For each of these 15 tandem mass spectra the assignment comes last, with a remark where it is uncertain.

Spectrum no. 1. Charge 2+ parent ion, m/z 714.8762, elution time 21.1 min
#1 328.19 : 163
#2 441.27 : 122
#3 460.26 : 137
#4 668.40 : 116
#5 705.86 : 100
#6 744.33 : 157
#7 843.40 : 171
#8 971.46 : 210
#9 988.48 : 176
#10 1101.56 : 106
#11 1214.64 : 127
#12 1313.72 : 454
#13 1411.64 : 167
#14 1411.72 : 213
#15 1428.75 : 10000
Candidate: DVLLQVE(cam)DERR
Match probability: 0.40
Other contenders: DVLLQVED(cam)ERR, 0.30
Positional isomers that this scan does not fully resolve.
Marked peaks for the first candidate:
b3: 328.19
b4: 441.27
y3: 460.26
b6: 668.40
precursor-H2O++: 705.86
y5-NH3: 744.33
y6-NH3: 843.40
y7-NH3: 971.46
y7: 988.48
y8: 1101.56
y9: 1214.64
y10: 1313.72
precursor: 1428.75

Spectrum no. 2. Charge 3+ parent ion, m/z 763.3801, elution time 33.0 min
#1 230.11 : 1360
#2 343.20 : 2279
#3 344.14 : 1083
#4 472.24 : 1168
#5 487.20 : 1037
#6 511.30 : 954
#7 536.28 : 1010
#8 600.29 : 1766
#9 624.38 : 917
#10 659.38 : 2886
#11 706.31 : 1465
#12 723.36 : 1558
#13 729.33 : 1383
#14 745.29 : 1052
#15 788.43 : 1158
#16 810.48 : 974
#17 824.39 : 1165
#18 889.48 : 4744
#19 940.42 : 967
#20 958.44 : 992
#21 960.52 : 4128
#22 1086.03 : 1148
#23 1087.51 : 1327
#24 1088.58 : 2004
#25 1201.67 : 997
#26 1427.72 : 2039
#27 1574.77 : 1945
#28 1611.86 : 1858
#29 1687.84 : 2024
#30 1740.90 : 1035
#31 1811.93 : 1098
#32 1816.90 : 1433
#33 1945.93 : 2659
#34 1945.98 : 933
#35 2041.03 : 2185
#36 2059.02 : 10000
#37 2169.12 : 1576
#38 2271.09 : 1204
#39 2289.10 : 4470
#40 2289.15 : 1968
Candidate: TQLEELEDELQATEDAK(cam)LR
Match probability: 0.50
Other contenders: TQLEELEDELQATED(cam)AKLR, 0.20
Positional isomers that this scan does not fully resolve.
Marked peaks for the first candidate:
b2: 230.11
b3: 343.20
b4: 472.24
ELED internal: 487.20
y9-NH3++: 536.28
y5: 659.38
y12++: 723.36
y6: 788.43
y7: 889.48
b8-H2O: 940.42
b8: 958.44
y8: 960.52
y9: 1088.58
y10: 1201.67
y12-H2O: 1427.72
y13: 1574.77
y14: 1687.84
y15: 1816.90
y16: 1945.93
y17-H2O: 2041.03
y17: 2059.02

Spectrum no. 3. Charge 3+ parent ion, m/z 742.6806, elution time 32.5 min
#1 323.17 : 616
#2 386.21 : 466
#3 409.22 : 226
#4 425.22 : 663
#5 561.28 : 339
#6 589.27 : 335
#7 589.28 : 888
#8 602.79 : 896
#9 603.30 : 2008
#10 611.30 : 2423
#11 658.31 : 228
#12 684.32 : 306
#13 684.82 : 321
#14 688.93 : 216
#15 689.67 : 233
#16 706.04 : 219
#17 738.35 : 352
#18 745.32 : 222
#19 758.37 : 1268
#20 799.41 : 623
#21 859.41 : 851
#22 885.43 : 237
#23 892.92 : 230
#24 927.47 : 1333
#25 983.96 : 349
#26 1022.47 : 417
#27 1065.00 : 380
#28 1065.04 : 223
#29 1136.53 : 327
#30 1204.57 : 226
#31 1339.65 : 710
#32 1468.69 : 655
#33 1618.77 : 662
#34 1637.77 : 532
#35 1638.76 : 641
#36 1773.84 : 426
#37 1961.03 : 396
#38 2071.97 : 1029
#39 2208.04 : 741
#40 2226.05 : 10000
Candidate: PGPAEHPLQYNYTFWYSR
Match probability: 0.99
Marked peaks:
b4: 323.17
y3: 425.22
a6: 561.28
b6: 589.27
b11++: 602.79
y4: 611.30
b12++: 684.32
b12++ isotope: 684.82
y5: 758.37
b8: 799.41
y6: 859.41
b15-NH3++: 892.92
b9: 927.47
y7: 1022.47
y17++: 1065.00
y8: 1136.53
b11: 1204.57
b13: 1468.69
y12: 1637.77
y16: 2071.97
precursor: 2226.05

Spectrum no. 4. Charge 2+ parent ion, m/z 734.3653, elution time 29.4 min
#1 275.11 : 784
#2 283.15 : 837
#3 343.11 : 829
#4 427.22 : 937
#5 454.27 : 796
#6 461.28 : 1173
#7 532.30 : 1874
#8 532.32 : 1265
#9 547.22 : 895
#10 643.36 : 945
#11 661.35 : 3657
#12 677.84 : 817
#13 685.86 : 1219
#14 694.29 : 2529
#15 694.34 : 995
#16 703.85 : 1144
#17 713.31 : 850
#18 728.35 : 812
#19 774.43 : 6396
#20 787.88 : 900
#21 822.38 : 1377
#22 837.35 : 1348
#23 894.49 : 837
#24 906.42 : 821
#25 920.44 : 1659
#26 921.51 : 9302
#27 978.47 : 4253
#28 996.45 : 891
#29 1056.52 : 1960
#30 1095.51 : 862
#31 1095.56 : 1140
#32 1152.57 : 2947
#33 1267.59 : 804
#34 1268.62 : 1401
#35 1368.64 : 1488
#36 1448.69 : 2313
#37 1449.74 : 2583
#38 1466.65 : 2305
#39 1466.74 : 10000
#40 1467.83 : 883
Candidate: none found

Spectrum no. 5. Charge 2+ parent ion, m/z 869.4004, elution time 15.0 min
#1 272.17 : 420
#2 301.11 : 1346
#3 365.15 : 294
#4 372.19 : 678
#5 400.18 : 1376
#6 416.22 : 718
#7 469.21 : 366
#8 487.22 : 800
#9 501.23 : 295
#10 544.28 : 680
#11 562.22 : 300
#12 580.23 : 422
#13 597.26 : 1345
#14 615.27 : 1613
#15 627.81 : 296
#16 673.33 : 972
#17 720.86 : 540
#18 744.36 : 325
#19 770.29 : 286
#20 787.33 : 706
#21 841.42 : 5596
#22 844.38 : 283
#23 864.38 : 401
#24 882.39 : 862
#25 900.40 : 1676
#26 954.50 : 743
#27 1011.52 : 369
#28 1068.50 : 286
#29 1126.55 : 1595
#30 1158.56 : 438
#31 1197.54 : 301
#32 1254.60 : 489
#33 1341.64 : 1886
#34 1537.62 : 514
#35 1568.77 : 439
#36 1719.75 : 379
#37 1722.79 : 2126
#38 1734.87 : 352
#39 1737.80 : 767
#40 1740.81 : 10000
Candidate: (cam)-SYGSQPNSPTSEDLAK
Match probability: 0.40
Marked peaks:
b3: 365.15
b5-H2O: 562.22
b5: 580.23
y11: 1158.56
precursor: 1737.80

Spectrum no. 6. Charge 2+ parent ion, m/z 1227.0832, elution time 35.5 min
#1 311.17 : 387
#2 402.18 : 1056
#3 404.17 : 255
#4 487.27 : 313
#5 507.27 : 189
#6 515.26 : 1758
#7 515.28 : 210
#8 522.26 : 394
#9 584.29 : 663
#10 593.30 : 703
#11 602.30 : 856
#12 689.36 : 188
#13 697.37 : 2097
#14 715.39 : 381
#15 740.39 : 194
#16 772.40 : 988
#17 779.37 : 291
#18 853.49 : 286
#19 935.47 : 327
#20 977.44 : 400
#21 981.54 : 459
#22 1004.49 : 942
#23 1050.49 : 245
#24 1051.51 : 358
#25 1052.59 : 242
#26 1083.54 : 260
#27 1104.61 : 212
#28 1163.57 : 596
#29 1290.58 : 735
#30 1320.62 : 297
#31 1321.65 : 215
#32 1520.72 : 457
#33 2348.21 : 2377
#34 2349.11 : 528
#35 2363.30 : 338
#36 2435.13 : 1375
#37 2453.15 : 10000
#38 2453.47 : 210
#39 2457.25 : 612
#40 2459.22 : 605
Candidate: (cam)-AC(cam)LISLGYDIGNDPQGEAEFAR
Match probability: 0.75
Marked peaks:
b3: 402.18
a4: 487.27
b4: 515.26
y4: 522.26
b5-H2O: 584.29
y5: 593.30
b5: 602.30
b6-H2O: 697.37
b6: 715.39
b7: 772.40
y7: 779.37
b8: 935.47
y9: 1004.49
b9: 1050.49
b10: 1163.57
y12: 1290.58
precursor: 2453.15

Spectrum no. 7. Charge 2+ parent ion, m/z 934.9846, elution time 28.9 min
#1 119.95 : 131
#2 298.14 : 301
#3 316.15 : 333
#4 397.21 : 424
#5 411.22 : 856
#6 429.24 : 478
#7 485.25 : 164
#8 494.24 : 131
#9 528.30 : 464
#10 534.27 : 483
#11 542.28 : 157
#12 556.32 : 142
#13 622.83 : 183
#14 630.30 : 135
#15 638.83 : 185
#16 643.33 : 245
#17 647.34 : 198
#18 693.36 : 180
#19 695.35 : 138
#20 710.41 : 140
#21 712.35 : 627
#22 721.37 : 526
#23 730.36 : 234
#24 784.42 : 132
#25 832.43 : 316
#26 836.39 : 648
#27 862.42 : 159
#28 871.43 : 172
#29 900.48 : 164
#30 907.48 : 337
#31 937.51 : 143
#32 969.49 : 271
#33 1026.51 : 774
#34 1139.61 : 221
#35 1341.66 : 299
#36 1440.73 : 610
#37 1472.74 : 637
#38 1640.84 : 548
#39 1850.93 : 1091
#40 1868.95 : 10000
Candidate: DLSLVDSLGHNALHYSK
Match probability: 0.99
Marked peaks:
b3-H2O: 298.14
b3: 316.15
y3: 397.21
b4-H2O: 411.22
b4: 429.24
y8++: 485.25
b5: 528.30
y4: 534.27
b6: 643.33
y5: 647.34
b7-H2O: 712.35
b7: 730.36
y7: 832.43
b9: 900.48
y8: 969.49
y9: 1026.51
y10: 1139.61
y12: 1341.66
y13: 1440.73
b14: 1472.74
y15: 1640.84
precursor: 1868.95

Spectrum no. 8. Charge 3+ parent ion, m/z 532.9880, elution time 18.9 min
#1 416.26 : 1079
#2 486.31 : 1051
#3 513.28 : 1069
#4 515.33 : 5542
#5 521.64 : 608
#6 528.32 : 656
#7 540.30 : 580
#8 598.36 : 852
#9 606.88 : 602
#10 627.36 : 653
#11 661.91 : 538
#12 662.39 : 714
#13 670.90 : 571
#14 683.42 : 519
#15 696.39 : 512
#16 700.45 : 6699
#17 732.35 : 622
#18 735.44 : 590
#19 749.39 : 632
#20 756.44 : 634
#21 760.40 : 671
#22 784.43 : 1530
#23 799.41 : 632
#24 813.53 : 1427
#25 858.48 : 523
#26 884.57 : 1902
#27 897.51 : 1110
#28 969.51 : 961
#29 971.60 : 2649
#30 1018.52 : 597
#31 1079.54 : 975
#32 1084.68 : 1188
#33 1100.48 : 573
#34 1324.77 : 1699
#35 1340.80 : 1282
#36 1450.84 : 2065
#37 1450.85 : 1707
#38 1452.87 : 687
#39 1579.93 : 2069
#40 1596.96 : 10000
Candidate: KQQQLSALK(cam)VLQR
Match probability: 0.90
Marked peaks:
y3: 416.26
y8++: 486.31
b4: 513.28
y4: 515.33
y10-NH3++: 598.36
y10++: 606.88
y11-H2O++: 661.91
y11-NH3++: 662.39
y11++: 670.90
y5-NH3: 683.42
y5: 700.45
b7: 784.43
y6: 813.53
y7: 884.57
b8: 897.51
y8: 971.60
y9: 1084.68
y11: 1340.80
y12-H2O: 1450.85
precursor: 1596.96

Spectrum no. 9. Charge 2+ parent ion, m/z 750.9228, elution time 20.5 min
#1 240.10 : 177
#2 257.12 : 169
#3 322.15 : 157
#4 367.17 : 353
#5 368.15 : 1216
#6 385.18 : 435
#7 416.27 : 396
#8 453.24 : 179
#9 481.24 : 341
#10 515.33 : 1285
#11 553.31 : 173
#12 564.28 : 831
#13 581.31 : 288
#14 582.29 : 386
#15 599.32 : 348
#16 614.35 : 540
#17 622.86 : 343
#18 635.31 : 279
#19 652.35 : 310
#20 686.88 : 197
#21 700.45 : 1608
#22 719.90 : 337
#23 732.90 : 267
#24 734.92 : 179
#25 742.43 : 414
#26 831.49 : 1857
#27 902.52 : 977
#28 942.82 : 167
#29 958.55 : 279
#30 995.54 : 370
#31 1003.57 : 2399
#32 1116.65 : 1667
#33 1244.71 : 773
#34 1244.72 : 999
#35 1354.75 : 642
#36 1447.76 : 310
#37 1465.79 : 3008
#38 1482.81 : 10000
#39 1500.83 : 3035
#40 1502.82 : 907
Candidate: QQQLTAMK(cam)VIQR
Match probability: 0.35
Other contenders: QQQLTAMK(cam)VLQR, 0.35
These differ only by I and L, which have the same mass.
Marked peaks for the first candidate:
b2-NH3: 240.10
b2: 257.12
b3-H2O: 367.17
b3-NH3: 368.15
b3: 385.18
y3: 416.27
b4-NH3: 481.24
y4: 515.33
b5-H2O: 581.31
b5-NH3: 582.29
b5: 599.32
y10-NH3++: 614.35
y10++: 622.86
b6-H2O: 652.35
y11++: 686.88
y5: 700.45
y6: 831.49
y7: 902.52
y8: 1003.57
y9: 1116.65
y10: 1244.71
y11-H2O: 1354.75
precursor: 1500.83

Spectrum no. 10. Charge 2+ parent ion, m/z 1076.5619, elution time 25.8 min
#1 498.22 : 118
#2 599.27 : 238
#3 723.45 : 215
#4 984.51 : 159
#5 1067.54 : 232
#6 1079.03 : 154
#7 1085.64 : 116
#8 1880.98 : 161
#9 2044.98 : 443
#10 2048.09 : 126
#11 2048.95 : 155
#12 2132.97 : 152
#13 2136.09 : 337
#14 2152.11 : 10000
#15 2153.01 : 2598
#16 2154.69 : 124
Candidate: SPSPETPEEIPQHPQLLPR
Match probability: 0.90
Marked peaks:
b5: 498.22
b6: 599.27
y6: 723.45
y17++: 984.51
precursor-H2O++: 1067.54
y9: 1085.64
y16: 1880.98
precursor: 2152.11

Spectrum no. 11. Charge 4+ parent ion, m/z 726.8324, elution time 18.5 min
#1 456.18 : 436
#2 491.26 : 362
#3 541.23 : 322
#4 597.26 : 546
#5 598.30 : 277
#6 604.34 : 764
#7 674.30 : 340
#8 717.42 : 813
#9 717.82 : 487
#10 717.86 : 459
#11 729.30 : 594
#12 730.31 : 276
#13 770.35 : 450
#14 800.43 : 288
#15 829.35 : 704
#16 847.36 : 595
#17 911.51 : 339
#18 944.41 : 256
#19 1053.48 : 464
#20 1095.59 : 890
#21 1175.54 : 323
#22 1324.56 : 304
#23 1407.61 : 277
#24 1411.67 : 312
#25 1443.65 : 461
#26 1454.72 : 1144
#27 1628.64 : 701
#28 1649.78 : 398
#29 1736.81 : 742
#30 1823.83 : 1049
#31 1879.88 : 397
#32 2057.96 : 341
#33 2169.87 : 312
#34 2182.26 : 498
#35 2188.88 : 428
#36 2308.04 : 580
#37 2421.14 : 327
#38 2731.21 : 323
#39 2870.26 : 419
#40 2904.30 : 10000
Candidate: SSGDHLSYPHSSC(cam)GSSYPSH(cam)LLQSTR
Match probability: 0.40
Marked peaks:
y4: 491.26
b10++: 541.23
b6: 597.26
y5: 604.34
y6: 717.42
b8-H2O: 829.35
b8: 847.36
y7: 911.51
b9: 944.41
y9: 1095.59
b16-H2O: 1628.64
y14: 1649.78
y15: 1736.81
y16: 1823.83
y18: 2057.96
b20-H2O: 2169.87
y20: 2308.04
y21: 2421.14
precursor: 2904.30

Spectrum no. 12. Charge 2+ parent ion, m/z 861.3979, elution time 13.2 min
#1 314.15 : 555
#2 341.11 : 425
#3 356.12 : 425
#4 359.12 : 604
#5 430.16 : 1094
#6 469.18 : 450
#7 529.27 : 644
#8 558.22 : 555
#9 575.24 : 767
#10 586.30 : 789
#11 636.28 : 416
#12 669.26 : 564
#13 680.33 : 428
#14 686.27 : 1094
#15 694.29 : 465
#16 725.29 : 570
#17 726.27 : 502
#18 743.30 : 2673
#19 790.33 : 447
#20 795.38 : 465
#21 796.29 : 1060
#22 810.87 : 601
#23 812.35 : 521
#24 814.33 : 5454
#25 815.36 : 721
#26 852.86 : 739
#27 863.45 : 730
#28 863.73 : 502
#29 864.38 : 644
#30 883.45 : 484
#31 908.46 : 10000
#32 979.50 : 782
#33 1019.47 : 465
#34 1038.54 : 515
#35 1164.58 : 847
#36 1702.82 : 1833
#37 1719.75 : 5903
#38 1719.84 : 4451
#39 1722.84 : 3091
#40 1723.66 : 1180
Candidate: DGE(cam)AGAQGAPGPAGPAGER
Match probability: 0.15
Other contenders: D(cam)GEAGAQGAPGPAGPAGER, 0.10; (cam)-DGEAGAQGAPGPAGPAGER, 0.10
Positional isomers that this scan does not fully resolve.
Marked peaks for the first candidate:
GAQG internal: 314.15
b3-H2O: 341.11
b3: 359.12
b4: 430.16
b5-H2O: 469.18
y5: 529.27
b6: 558.22
y6: 586.30
b7-NH3: 669.26
b7: 686.27
b8-H2O: 725.29
b8-NH3: 726.27
b8: 743.30
y18-NH3++: 795.38
b9: 814.33
y10: 908.46
y11: 979.50
y13: 1164.58

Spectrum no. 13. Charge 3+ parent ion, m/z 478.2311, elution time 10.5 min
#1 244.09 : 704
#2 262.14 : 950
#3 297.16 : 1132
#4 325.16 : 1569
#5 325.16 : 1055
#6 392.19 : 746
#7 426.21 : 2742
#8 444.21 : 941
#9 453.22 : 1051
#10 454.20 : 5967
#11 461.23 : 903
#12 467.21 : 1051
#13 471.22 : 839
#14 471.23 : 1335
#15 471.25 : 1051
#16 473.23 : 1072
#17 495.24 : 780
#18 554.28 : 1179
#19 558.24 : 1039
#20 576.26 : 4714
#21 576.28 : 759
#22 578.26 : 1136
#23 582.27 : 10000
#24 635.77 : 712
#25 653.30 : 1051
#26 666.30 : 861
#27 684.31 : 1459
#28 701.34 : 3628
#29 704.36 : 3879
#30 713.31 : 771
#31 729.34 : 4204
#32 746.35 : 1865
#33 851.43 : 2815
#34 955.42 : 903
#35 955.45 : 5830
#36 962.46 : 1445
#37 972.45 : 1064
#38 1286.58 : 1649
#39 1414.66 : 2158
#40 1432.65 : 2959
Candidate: RNAEQ(-nh3)FKDQADK
Match probability: 0.50
Other contenders: RN(-nh3)AEQFKDQADK, 0.25
Positional isomers that this scan does not fully resolve.
Marked peaks for the first candidate:
DQ internal: 244.09
y2: 262.14
b3-NH3: 325.16
y7++: 426.21
y4-NH3: 444.21
b4-H2O: 453.22
b4-NH3: 454.20
y4: 461.23
b4: 471.23
y5: 576.26
b5: 582.27
a6: 701.34
y6: 704.36
b6: 729.34
y7: 851.43
b8-NH3: 955.42
y8: 962.46
b8: 972.45
b11: 1286.58

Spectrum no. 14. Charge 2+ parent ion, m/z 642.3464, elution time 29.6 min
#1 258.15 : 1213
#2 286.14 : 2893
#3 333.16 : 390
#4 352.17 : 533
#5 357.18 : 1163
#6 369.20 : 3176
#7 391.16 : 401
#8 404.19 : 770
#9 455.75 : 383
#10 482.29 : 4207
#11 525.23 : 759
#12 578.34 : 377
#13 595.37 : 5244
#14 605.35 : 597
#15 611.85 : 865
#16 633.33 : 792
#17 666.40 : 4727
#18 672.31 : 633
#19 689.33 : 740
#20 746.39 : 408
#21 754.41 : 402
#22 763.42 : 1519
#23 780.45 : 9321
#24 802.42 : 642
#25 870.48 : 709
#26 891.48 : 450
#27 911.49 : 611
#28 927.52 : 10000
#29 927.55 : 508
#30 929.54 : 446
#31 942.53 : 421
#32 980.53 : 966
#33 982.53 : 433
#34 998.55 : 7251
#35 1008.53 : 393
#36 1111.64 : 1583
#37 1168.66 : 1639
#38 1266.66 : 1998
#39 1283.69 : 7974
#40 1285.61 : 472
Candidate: DGLAFNALIH(cam)R
Match probability: 0.75
Marked peaks:
a3: 258.15
b3: 286.14
AFN internal: 333.16
y2-NH3: 352.17
b4: 357.18
y2: 369.20
AFNA internal: 404.19
y7-NH3++: 455.75
y3: 482.29
y4-NH3: 578.34
y4: 595.37
precursor-H2O++: 633.33
y5: 666.40
b7-NH3: 672.31
b7: 689.33
y6-NH3: 763.42
y6: 780.45
b8: 802.42
y7: 927.52
y8: 998.55
y9: 1111.64
y10: 1168.66
precursor: 1283.69

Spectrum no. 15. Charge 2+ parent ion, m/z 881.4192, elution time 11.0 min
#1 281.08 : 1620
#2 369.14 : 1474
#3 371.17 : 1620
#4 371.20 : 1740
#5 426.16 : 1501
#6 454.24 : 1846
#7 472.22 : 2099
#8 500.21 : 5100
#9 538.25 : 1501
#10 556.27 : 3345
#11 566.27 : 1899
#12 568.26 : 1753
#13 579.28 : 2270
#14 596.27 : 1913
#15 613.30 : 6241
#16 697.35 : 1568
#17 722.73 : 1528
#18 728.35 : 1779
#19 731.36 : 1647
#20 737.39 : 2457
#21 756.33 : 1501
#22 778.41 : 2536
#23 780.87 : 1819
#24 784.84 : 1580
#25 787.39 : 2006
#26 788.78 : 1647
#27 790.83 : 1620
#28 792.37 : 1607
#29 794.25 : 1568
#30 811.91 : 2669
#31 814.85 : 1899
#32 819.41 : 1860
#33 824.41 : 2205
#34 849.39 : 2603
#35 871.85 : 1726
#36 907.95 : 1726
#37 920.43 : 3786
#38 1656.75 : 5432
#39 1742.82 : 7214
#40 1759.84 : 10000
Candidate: (cam)-GQQELTQQTNEETAK
Match probability: 0.40
Marked peaks:
b3: 371.17
QEL internal: 371.20
a4: 472.22
b4: 500.21
y10-H2O++: 566.27
b5-NH3: 596.27
b5: 613.30
y7: 792.37
y14++: 824.41
y8: 920.43

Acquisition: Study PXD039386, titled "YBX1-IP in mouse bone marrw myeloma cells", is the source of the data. The biological source of the sample is Mus musculus. Cell lysis, YBX1 immunoprecipitation, SDS-PAGE, in-gel reduction (DTT), alkylation (iodoacetamide) and trypsin digestion, peptide extraction with acetonitrile/formic acid; LC-MS/MS on Q Exactive HF. Conditions of this sample: material: bone marrow myeloma cells; treatment: immunoprecipitation with anti-YBX1 antibody; extract: YBX1 immunoprecipitate, in-gel trypsin digest. The protein sample was treated with trypsin for digestion. The fragmentation method was CID, and the measurements were made on Q Exactive HF.